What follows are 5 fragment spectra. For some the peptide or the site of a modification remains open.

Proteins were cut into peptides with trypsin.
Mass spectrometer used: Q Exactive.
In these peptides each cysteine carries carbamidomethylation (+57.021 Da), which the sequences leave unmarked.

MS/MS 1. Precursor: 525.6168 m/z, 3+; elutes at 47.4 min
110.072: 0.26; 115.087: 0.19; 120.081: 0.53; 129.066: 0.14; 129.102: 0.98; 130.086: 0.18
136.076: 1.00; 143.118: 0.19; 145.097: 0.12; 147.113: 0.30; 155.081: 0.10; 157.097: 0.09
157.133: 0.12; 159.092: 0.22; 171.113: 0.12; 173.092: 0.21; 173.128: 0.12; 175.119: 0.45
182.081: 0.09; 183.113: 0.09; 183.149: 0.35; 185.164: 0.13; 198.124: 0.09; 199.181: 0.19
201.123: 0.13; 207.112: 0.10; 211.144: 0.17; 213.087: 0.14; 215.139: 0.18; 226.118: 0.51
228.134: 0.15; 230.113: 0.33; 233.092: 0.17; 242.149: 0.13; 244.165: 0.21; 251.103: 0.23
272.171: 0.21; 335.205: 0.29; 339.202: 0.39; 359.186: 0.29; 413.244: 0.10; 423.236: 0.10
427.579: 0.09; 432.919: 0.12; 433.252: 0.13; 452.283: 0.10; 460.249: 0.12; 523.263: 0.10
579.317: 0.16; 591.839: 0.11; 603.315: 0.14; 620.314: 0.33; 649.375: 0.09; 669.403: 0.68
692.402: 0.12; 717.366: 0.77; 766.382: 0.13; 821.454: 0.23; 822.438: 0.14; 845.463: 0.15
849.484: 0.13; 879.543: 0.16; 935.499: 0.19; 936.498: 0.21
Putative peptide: GVYVVDPKPFYYK (85%)
What each peak is:
120.081,imm. F
129.102,a2
130.086,y1-NH3
136.076,imm. Y
147.113,y1
157.097,b2
359.186,y5++
423.236,y6++
620.314,y4
717.366,y5
845.463,y6

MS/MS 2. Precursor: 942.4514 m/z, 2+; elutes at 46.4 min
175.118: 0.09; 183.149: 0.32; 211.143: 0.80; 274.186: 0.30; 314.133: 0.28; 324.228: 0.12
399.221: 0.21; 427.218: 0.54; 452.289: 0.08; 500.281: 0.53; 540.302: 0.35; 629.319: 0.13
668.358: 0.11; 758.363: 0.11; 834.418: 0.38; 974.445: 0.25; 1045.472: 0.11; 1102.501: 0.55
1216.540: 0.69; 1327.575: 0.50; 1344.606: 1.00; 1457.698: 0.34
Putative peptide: LLYCSFCGKSQHEVR (90%)
What each peak is:
175.118,y1
274.186,y2
668.358,y5
1216.540,b10
1327.575,b11-NH3
1344.606,b11

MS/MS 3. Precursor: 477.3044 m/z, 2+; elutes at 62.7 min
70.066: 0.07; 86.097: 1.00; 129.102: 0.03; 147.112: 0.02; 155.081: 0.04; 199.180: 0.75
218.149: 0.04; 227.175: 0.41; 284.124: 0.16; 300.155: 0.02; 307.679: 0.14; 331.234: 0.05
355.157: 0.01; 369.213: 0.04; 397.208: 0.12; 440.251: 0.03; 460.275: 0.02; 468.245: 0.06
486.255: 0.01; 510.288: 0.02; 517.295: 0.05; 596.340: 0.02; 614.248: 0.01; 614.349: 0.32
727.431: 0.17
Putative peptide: unidentified

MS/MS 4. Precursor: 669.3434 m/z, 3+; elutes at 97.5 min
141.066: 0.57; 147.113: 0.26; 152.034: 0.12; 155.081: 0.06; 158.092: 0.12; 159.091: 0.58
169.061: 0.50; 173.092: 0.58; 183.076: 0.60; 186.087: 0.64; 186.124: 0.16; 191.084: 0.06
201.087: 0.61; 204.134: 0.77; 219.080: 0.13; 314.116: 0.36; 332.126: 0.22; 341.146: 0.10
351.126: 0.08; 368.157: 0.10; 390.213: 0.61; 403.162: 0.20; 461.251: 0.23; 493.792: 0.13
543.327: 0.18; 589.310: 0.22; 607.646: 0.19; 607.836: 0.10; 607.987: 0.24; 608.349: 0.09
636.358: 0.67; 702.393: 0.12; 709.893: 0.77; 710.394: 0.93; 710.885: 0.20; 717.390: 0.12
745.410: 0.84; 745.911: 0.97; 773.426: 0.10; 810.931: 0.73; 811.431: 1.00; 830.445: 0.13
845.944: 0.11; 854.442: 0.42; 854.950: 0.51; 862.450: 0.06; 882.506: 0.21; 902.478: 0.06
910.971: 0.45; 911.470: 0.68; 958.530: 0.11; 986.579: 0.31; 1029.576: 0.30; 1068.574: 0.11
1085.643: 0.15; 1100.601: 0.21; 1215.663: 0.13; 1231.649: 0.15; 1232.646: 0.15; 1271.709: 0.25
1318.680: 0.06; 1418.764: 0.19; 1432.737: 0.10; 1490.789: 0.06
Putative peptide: QGIEVRFAESDKAEDLAK (25%)
What each peak is:
147.113,y1
158.092,a2
169.061,b2-NH3
186.087,b2
830.445,b7
910.971,y16++
911.470,y16++ isotope

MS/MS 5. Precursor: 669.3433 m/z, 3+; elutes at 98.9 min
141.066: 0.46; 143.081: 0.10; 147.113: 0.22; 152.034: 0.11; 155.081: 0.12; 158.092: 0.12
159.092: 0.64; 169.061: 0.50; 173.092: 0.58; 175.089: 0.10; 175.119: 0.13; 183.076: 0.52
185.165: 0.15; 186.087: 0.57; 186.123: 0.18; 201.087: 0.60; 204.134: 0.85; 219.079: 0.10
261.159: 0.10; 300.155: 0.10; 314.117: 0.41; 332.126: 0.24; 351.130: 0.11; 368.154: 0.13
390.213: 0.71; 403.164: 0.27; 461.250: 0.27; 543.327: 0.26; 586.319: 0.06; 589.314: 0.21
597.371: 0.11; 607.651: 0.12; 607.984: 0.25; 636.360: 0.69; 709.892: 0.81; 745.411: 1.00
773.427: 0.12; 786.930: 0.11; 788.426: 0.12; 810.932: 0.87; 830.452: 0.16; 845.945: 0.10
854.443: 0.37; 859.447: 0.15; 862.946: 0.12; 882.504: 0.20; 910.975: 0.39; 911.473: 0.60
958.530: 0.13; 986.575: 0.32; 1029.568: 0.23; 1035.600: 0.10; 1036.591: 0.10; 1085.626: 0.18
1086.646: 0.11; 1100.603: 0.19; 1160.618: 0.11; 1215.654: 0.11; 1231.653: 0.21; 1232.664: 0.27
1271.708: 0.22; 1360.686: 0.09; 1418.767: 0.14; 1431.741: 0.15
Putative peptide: QGIEVRFAESDKAEDLAK (45%); alternatively ANTSLTTLNMERNGLGWK (15%)
What each peak is for the leading candidate:
147.113,y1
158.092,a2
169.061,b2-NH3
186.087,b2
607.651,y16+++
607.984,y16+++ isotope
830.452,b7
910.975,y16++
911.473,y16++ isotope
1360.686,b12